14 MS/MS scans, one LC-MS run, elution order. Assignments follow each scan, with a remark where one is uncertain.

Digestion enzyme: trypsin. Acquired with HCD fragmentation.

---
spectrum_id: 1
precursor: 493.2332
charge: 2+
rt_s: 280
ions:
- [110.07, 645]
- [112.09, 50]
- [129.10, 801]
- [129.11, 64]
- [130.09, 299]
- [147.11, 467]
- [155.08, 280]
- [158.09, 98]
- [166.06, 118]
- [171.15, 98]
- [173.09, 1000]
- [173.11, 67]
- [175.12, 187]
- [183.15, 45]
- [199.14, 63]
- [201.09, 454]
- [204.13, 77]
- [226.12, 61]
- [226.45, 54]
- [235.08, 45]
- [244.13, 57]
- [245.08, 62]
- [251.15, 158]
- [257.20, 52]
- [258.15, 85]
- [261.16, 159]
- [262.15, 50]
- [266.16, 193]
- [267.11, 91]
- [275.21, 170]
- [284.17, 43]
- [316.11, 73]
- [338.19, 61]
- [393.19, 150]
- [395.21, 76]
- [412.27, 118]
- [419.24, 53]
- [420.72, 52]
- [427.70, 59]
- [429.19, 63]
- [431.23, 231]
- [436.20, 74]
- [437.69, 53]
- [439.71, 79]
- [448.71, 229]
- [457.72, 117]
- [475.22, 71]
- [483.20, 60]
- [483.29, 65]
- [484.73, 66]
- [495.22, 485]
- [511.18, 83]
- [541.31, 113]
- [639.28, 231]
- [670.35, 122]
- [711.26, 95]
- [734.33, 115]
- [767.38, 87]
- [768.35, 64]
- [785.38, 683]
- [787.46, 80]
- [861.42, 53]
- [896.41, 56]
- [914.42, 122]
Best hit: AEDEEHKK, probability 99%
Bonds covered: 7 of 7
What each peak is:
147.11	y1+
275.21	y2+
412.27	y3+
541.31	y4+
670.35	y5+
785.38	y6+
393.19	y6++
914.42	y7+
457.72	y7++
201.09	b2+
316.11	b3+
711.26	b6+
129.10	y1-H2O+
130.09	y1-NH3+
257.20	y2-H2O+
262.15	y4-H2O++
768.35	y6-NH3+
896.41	y7-H2O+
448.71	y7-H2O++
173.09	a2+
484.73	p-NH3++
245.08	internal ED
266.16	internal HK
267.11	internal EH
395.21	internal EHK
511.18	internal DEEH
110.07	imm H

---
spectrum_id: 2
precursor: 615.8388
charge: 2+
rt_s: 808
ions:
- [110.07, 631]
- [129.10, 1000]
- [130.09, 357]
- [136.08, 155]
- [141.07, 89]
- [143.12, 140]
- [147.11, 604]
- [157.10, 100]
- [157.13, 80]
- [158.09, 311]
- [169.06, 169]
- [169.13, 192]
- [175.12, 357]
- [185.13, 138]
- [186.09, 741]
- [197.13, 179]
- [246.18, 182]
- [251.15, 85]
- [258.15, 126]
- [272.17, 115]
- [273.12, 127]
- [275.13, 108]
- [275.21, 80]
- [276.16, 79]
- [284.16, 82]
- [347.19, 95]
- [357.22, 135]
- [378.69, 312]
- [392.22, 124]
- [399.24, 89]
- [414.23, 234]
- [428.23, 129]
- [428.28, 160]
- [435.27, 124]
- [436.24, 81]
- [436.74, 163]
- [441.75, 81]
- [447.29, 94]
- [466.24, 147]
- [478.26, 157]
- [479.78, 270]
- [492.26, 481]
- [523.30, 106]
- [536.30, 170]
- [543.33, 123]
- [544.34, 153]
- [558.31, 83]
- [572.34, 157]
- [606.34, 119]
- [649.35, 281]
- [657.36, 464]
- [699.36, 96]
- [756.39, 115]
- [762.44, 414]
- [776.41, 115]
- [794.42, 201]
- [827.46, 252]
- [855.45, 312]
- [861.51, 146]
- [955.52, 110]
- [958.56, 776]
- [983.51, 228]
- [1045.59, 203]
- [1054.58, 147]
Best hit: NASPVISDATKK, probability 99%
Bonds covered: 8 of 11
What each peak is:
147.11	y1+
275.21	y2+
447.29	y4+
649.35	y6+
762.44	y7+
861.51	y8+
958.56	y9+
479.78	y9++
1045.59	y10+
523.30	y10++
186.09	b2+
273.12	b3+
129.10	y1-H2O+
130.09	y1-NH3+
169.06	b2-NH3+
158.09	a2+
284.16	internal SPV

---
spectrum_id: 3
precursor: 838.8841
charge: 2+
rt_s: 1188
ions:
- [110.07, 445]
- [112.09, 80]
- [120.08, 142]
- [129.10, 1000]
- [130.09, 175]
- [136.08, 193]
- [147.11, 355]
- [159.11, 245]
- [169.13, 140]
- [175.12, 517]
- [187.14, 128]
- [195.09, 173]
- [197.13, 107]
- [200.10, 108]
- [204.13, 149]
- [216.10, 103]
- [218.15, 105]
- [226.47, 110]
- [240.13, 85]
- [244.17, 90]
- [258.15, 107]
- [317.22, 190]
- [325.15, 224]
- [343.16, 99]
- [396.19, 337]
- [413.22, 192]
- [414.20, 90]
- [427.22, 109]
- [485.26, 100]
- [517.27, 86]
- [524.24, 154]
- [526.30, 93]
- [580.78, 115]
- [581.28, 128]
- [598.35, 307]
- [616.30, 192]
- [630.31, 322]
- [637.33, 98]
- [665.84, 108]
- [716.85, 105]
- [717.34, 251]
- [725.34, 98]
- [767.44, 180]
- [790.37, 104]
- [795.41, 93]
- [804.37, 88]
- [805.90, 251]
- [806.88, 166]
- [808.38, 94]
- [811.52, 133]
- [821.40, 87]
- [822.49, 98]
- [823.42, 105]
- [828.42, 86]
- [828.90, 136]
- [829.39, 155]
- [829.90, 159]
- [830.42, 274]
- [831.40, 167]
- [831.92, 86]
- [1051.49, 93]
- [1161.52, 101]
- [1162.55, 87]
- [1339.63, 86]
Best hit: SVNTNDSELSPQEEK, probability 90%
Bonds covered: 5 of 14
What each peak is:
147.11	y1+
630.31	y5+
717.34	y6+
830.42	y7+
1161.52	y10+
129.10	y1-H2O+
130.09	y1-NH3+
258.15	y2-H2O+
159.11	a2+

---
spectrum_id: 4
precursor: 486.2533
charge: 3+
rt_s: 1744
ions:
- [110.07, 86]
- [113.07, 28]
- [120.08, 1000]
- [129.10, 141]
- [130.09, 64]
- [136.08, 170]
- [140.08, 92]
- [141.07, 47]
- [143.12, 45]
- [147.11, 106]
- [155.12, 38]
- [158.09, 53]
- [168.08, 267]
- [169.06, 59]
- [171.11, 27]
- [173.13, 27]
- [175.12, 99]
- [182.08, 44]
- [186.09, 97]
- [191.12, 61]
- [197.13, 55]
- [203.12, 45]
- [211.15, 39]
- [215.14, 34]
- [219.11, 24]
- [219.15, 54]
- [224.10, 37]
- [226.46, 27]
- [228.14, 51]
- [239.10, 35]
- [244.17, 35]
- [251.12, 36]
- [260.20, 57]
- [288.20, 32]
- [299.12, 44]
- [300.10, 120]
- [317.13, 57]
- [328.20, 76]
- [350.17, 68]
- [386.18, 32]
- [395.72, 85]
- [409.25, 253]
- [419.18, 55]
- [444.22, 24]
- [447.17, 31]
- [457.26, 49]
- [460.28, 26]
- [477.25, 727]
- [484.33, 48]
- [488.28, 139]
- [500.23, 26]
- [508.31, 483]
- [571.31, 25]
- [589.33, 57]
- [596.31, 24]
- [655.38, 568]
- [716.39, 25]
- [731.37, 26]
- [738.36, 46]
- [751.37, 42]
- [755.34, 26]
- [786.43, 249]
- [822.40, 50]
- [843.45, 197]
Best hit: FVHGQEGLEEALK, probability 90%
Bonds covered: 5 of 12; Source protein: Tyrosine--tRNA ligase (LOC123181012, A0A3B5ZTN7)
What each peak is:
147.11	y1+
260.20	y2+
460.28	y4+
589.33	y5+
755.34	b7+
129.10	y1-H2O+
130.09	y1-NH3+
571.31	y5-H2O+
219.15	a2+
110.07	imm H
120.08	imm F

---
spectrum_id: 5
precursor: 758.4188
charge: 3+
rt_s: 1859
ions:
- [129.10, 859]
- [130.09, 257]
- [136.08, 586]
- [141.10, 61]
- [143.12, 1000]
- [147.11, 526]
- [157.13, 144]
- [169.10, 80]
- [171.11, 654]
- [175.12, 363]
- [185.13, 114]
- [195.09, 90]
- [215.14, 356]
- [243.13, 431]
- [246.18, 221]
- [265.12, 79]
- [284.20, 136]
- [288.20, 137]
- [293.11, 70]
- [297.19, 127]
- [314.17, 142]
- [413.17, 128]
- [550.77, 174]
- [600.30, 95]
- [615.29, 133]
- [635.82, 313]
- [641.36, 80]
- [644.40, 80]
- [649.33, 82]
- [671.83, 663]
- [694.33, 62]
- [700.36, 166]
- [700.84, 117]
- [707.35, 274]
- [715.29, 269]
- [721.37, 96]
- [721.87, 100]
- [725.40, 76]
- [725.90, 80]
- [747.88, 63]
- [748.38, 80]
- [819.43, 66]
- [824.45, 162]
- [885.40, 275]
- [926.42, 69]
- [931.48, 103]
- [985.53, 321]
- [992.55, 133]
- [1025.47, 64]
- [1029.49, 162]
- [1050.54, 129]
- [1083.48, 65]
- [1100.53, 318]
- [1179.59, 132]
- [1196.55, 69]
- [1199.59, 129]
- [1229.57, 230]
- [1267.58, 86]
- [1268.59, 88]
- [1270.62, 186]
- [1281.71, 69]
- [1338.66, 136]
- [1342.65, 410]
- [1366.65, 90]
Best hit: KLGLPAEDPAPAKPSTPVVEEK, probability 60% / something else, probability 40%
What each peak is:
147.11	y1+
985.53	y9+
1281.71	y12+
641.36	y12++
725.40	y14++
931.48	y18++
824.45	b8+
992.55	b10+
129.10	y1-H2O+
130.09	y1-NH3+
141.10	b3-H2O++
725.90	y14++ iso1

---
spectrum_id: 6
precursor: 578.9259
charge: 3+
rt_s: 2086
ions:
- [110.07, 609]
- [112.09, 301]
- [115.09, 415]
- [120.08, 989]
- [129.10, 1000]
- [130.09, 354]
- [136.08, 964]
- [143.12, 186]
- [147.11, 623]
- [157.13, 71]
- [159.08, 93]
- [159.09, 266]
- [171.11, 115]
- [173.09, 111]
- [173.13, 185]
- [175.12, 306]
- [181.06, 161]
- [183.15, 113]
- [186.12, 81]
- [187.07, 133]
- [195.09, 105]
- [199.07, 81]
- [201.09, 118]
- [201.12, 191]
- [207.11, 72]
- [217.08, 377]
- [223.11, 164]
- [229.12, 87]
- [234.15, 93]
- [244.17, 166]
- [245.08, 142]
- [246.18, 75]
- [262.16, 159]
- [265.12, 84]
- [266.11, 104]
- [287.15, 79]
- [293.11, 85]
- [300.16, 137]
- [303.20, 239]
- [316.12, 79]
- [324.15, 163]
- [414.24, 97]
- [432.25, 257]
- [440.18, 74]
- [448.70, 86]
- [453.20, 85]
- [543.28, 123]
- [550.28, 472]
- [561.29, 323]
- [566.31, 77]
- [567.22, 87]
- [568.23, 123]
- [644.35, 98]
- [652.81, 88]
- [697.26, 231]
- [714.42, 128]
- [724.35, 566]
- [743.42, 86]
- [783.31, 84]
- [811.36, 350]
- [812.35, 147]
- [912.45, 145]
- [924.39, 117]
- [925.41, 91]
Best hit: DEWHENLSYEEGVK, probability 99%
Bonds covered: 10 of 13
What each peak is:
147.11	y1+
246.18	y2+
303.20	y3+
432.25	y4+
561.29	y5+
724.35	y6+
652.81	y11++
245.08	b2+
697.26	b5+
924.39	b7+
129.10	y1-H2O+
130.09	y1-NH3+
414.24	y4-H2O+
543.28	y5-H2O+
217.08	a2+
316.12	internal EEG
110.07	imm H
136.08	imm Y
159.09	imm W

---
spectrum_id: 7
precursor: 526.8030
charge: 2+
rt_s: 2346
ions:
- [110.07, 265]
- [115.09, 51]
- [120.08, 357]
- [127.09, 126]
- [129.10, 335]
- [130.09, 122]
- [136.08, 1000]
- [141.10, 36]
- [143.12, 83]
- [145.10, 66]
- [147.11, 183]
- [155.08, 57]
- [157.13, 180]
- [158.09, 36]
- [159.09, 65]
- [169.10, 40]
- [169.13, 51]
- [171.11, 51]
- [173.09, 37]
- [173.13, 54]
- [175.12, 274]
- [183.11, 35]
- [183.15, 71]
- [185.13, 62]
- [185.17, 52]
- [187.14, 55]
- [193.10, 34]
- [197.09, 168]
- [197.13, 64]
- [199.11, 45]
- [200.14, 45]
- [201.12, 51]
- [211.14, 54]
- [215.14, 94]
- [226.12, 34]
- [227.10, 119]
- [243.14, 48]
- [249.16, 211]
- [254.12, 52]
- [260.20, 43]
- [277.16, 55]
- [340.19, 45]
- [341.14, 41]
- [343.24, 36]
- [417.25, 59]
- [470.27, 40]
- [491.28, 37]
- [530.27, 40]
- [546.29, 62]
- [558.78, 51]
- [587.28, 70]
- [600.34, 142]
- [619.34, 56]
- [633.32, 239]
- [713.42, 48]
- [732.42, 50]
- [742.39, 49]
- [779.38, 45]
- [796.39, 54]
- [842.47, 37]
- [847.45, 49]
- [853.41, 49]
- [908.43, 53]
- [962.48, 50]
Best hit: IPEIPQDLK, probability 90%
Bonds covered: 6 of 8
What each peak is:
147.11	y1+
260.20	y2+
600.34	y5+
713.42	y6+
842.47	y7+
470.27	y8++
211.14	b2+
340.19	b3+
129.10	y1-H2O+
130.09	y1-NH3+
183.15	a2+

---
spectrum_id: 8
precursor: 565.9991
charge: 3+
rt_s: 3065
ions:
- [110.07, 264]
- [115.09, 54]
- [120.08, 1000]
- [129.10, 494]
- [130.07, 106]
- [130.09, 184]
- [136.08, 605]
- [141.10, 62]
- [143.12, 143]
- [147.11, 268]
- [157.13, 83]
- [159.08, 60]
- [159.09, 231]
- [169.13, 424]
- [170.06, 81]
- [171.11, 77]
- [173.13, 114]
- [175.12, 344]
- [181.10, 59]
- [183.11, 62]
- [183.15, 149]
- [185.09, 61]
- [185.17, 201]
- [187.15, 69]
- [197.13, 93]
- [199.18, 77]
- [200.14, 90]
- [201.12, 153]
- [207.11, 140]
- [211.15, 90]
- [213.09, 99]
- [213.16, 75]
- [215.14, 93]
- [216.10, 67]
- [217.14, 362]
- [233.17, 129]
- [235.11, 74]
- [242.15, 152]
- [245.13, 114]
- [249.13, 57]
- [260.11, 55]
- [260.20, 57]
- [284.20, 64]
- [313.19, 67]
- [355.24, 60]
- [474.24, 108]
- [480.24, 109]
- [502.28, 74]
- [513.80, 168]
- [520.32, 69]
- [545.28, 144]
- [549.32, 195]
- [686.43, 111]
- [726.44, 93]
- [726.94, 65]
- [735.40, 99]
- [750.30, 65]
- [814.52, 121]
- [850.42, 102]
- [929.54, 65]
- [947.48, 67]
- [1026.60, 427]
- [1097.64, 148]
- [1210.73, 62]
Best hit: IMAGLLAPDKGEVLIR, probability 99%
Bonds covered: 8 of 15
What each peak is:
175.12	y1+
686.43	y6+
814.52	y7+
929.54	y8+
1026.60	y9+
513.80	y9++
1097.64	y10+
549.32	y10++
1210.73	y11+
726.44	y14++
245.13	b2+
217.14	a2+
242.15	internal AGL
260.11	internal MAG
284.20	internal GLL

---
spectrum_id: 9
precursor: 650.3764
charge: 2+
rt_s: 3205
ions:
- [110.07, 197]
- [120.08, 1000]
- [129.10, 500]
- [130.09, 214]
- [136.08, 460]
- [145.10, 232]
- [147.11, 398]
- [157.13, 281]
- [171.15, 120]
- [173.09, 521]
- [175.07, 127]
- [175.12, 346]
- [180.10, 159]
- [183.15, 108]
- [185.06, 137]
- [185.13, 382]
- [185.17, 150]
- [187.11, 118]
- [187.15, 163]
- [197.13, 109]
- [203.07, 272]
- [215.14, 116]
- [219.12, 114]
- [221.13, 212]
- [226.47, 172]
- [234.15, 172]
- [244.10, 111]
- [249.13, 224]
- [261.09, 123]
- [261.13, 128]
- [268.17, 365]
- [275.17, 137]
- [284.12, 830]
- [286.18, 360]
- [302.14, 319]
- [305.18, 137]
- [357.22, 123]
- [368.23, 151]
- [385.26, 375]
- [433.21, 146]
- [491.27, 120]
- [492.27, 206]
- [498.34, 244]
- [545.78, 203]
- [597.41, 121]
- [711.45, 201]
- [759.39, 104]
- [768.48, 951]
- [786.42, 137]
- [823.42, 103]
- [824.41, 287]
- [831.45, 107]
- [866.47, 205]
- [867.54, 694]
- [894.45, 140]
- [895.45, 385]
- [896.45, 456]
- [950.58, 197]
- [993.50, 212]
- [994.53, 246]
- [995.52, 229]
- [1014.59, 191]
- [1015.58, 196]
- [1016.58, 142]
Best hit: ATLM(ox)VGNVLPLR, probability 99%
Bonds covered: 9 of 11
What each peak is:
175.12	y1+
385.26	y3+
498.34	y4+
597.41	y5+
711.45	y6+
768.48	y7+
867.54	y8+
1014.59	y9+
173.09	b2+
286.18	b3+
433.21	b4+
368.23	y3-NH3+
950.58	y9-CH4SO+
268.17	b3-H2O+
995.52	b10-NH3+
145.10	a2+
1015.58	y9+ iso1

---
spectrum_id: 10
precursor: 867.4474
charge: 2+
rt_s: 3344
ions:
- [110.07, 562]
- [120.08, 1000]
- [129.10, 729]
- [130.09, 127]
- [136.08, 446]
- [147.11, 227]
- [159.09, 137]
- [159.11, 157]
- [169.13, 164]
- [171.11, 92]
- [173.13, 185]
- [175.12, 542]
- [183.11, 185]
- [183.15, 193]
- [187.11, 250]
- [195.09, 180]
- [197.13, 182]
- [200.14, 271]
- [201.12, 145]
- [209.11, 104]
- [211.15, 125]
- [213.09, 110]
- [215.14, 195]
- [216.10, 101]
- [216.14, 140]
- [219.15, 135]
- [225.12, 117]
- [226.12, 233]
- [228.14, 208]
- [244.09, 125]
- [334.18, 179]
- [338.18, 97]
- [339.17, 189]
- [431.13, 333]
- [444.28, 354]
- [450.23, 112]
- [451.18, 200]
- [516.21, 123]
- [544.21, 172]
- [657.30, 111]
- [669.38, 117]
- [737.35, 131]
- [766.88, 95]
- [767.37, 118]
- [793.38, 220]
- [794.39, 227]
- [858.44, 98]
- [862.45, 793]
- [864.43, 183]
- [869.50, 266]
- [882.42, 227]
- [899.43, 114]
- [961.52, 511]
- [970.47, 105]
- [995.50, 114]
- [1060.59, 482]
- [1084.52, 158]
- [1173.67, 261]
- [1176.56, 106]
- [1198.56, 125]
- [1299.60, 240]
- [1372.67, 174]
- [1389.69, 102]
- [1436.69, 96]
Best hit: QGDM(ox)LLVVPEGYAAVR, probability 90%
Bonds covered: 5 of 15
What each peak is:
175.12	y1+
862.45	y8+
961.52	y9+
1060.59	y10+
1173.67	y11+
431.13	b4-NH3+
544.21	b5-NH3+
657.30	b6-NH3+
858.44	p-H2O++
136.08	imm Y

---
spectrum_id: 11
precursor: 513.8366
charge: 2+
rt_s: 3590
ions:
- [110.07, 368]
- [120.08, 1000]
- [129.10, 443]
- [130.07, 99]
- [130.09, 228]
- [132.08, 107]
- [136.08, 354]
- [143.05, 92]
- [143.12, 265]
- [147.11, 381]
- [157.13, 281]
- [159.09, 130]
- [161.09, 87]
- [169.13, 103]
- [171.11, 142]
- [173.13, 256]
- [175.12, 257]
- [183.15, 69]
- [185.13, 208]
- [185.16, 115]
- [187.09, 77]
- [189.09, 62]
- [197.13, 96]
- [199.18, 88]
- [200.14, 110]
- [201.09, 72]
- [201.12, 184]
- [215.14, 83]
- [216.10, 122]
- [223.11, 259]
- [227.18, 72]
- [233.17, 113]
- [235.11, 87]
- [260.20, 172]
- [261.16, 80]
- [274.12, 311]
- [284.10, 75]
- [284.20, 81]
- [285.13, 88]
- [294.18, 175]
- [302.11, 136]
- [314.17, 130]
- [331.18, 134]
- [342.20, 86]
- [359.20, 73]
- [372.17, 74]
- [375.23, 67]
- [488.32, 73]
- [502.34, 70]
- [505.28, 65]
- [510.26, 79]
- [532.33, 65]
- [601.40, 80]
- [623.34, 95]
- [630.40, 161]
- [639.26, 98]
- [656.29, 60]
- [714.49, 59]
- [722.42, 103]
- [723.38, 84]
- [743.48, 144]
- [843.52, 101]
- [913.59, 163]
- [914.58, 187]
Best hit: IGLLQIITR, probability 90%
Bonds covered: 6 of 8
What each peak is:
175.12	y1+
502.34	y4+
630.40	y5+
743.48	y6+
913.59	y8+
171.11	b2+
284.20	b3+
143.12	a2+
Further peaks fit a co-eluting peptide: IAELLLDLK/2 at m/z 514.32, with y1+ 147.11, b2+ 185.13, y2+ 260.20, b3+ 314.17, y3+ 375.23, y5+ 601.40, y7+ 843.52

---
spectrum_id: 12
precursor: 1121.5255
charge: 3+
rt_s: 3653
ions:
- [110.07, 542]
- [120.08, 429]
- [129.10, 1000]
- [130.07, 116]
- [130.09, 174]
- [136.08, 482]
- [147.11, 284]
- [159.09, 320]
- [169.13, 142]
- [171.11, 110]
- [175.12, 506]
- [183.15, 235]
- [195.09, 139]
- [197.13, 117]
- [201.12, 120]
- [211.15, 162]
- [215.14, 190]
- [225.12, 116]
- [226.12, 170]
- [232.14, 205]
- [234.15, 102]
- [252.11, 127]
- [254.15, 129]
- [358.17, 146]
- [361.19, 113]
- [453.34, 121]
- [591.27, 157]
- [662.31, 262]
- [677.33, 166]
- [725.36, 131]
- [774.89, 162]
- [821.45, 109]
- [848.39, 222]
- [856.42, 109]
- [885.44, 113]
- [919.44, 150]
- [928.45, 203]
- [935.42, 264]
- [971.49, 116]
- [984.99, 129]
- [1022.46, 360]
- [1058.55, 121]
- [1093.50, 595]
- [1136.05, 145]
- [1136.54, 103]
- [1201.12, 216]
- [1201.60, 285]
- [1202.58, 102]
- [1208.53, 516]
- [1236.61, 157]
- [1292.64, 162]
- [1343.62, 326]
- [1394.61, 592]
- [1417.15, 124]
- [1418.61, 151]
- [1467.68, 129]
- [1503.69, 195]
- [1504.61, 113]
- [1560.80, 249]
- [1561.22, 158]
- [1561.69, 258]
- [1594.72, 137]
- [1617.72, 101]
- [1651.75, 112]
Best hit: KNDATFPQRPMYVYGSIWDASSWATEEGR, probability 99%
Bonds covered: 22 of 28
What each peak is:
175.12	y1+
232.14	y2+
361.19	y3+
591.27	y5+
662.31	y6+
848.39	y7+
935.42	y8+
1022.46	y9+
1093.50	y10+
1208.53	y11+
1394.61	y12+
1594.72	y14+
1651.75	y15+
1343.62	y23++
1417.15	y24++
1467.68	y25++
1617.72	y28++
358.17	b3+
677.33	b6+
1058.55	b9+
725.36	b12++
774.89	b13++
856.42	b14++
928.45	b16++
984.99	b17++
226.12	b2-NH3+
919.44	b16-H2O++
201.12	internal SI
120.08	imm F
136.08	imm Y
159.09	imm W

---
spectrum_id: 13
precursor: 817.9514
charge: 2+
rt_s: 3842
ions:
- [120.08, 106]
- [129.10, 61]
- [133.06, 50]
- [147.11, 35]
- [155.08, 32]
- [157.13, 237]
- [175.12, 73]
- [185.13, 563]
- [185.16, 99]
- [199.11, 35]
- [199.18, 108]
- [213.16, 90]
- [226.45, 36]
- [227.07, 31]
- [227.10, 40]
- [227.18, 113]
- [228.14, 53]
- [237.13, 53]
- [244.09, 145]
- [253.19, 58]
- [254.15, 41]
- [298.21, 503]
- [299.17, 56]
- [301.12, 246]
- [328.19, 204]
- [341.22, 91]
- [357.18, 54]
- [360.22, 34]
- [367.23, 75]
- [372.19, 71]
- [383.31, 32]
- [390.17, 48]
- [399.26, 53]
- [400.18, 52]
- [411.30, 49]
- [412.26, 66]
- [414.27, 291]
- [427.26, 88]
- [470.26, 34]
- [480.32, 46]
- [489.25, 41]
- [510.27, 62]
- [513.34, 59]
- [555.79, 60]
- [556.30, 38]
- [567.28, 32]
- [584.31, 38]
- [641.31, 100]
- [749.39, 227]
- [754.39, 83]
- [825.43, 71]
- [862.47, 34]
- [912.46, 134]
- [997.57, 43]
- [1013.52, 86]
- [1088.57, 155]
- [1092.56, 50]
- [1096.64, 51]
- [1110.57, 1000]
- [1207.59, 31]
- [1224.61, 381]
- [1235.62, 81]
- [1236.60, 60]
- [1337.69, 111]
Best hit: AILLNPTSAIMYATR, probability 99%
Bonds covered: 11 of 14
What each peak is:
175.12	y1+
510.27	y4+
641.31	y5+
754.39	y6+
825.43	y7+
912.46	y8+
1013.52	y9+
1110.57	y10+
555.79	y10++
1224.61	y11+
1337.69	y12+
185.13	b2+
298.21	b3+
411.30	b4+
1092.56	y10-H2O+
1207.59	y11-NH3+
157.13	a2+
383.31	a4+
199.11	internal PT
199.18	internal IL-CO
227.18	internal IL
228.14	internal LN
341.22	internal LLN
357.18	internal PTSA
400.18	internal NPTS
470.26	internal PTSAI
Further peaks fit a co-eluting peptide: IVDVLVEQNIVPGIK/2 at m/z 818.49, with y1+ 147.11, b2+ 213.16, b3+ 328.19, y4+ 414.27, b4+ 427.26, y5+ 513.34, y9+ 997.57, y10+ 1096.64

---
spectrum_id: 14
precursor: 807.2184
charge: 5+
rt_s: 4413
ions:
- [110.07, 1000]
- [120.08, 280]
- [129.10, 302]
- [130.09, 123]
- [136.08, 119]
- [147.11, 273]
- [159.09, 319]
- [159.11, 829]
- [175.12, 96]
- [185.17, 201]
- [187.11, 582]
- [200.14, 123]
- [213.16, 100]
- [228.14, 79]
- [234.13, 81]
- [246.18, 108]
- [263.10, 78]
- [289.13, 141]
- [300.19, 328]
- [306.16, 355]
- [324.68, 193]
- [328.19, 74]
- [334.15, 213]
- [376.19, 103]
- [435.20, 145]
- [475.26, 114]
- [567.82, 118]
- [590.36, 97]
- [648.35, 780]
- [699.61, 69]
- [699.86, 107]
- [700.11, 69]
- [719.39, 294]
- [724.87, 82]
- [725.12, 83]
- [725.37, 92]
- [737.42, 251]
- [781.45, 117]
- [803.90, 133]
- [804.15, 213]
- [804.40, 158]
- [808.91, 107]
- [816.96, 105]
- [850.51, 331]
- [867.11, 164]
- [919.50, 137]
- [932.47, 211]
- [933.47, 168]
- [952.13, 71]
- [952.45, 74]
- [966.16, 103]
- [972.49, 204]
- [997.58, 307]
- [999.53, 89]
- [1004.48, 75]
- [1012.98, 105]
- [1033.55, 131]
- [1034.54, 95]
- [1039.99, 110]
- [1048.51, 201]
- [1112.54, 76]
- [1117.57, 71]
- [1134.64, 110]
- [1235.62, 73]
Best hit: SVLVDFLVGAGIKPTSIVSYNHLGNNDGMNLSAPQTFR, probability 60% / something else, probability 40%
What each peak is:
175.12	y1+
648.35	y5+
324.68	y5++
719.39	y6+
919.50	y8+
1033.55	y9+
187.11	b2+
300.19	b3+
159.11	a2+
228.14	internal VGA
328.19	internal LVD
376.19	internal DFL
475.26	internal LVDF
110.07	imm H
120.08	imm F
136.08	imm Y